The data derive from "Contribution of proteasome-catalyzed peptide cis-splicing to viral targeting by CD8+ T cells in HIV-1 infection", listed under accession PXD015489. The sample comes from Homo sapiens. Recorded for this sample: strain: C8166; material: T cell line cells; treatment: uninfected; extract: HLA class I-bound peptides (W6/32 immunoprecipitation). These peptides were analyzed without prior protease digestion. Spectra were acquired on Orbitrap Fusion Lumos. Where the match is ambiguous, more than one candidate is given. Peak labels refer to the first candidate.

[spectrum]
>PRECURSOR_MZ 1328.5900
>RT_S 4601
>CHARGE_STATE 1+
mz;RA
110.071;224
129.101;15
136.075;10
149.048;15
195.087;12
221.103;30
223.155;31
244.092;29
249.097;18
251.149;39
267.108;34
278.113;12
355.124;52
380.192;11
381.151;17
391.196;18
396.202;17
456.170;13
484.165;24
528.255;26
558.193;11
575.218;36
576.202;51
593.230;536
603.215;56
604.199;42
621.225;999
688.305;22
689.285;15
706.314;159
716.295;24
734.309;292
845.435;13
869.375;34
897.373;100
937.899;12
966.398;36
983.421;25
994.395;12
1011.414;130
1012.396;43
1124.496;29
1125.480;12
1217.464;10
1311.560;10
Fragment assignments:
845.435 y6
355.124 b3 +(-17.03)-QEN
484.165 b4 +E
621.225 b5 +H
734.309 b6 +I
897.373 b7 +Y
1011.414 b8 +N
1124.496 b9 +L
603.215 b5-18
604.199 b5-17
716.295 b6-18
994.395 b8-17
456.170 a4
593.230 a5
706.314 a6
869.375 a7
983.421 a8
1311.560 p-17
223.155 int HI-28
244.092 int EN
249.097 int EH-18
251.149 int HI
267.108 int EH
278.113 int YN
380.192 int EHI
381.151 int NEH
391.196 int IYN
528.255 int HIYN
110.071 imm H
136.075 imm Y
Top candidate: (-17.03)-QENEHIYNLW
Match probability: 99%
Mods: cyclisation to pyroglutamate on the N-terminus
Calculated monoisotopic mass: 1327.5833 Da
Cleavages seen: 7 of 9
Protein: PAT complex subunit CCDC47 (CCDC47, Q96A33)
Residues: 199-208
Species: Homo sapiens
Neutral mass: 1327.583 Da
Residues the ladder does not order: Q1-N3